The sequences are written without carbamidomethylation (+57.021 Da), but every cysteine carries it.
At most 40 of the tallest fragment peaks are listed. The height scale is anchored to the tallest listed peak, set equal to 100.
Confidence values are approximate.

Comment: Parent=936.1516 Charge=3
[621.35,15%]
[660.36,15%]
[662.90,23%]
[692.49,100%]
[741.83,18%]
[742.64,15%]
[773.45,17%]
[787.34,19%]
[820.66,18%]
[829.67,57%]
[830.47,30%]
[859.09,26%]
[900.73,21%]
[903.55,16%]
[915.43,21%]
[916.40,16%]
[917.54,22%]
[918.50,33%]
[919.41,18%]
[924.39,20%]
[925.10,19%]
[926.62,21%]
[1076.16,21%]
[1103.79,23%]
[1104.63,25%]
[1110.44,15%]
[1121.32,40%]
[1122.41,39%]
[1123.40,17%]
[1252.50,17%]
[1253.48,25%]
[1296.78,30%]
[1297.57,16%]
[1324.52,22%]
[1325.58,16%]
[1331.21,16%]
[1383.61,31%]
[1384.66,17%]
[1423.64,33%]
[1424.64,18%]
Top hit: LSGSVNVYGNVAYVPQQAWIQNATVK [60%]
Precursor neutral mass: 2805.433 Da
Identified fragments: y6 at 660.36 | b13++ at 662.90 | y12++ at 692.49 | y13++ at 741.83 | y7 at 773.45 | y15++ at 859.09 | b18-H2O++ at 915.43 | b18++ at 924.39 | b13 at 1324.52 | b13 isotope at 1325.58 | y12 at 1383.61 | y12 isotope at 1384.66 | b14 at 1423.64 | b14 isotope at 1424.64

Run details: Source species: Magallana gigas. Protease: trypsin. Fragment masses are of low resolution, good to about 0.5 m/z.